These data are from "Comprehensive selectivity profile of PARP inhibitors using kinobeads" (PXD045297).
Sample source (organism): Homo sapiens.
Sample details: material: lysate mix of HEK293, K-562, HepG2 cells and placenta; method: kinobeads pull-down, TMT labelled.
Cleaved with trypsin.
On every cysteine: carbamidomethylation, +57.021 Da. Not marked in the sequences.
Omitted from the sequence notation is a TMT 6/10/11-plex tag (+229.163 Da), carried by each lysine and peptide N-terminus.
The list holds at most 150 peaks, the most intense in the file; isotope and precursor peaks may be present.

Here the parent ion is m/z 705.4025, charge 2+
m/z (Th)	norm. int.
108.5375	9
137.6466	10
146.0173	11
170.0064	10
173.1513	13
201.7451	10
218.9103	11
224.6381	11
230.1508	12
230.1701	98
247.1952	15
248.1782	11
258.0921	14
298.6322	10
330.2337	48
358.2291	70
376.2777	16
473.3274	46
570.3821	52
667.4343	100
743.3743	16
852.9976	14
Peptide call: QPCQPPPK
Est. probability: 99%
Other possibilities: none found
Modifications: only the fixed ones
Error: +0.1 ppm
Protein match: Small proline-rich protein 5 (SPRR5, A0A1B0GTR4)
Residues: 80-87
Organism: Homo sapiens
Measured neutral mass: 1408.790 Da
Annotation: y4 (667.4343), cleaved tag (230.1701), b1 (358.2291), y3 (570.3821), a1 (330.2337), y2 (473.3274), y1 (376.2777), b4 (743.3743), internal PC (258.0921)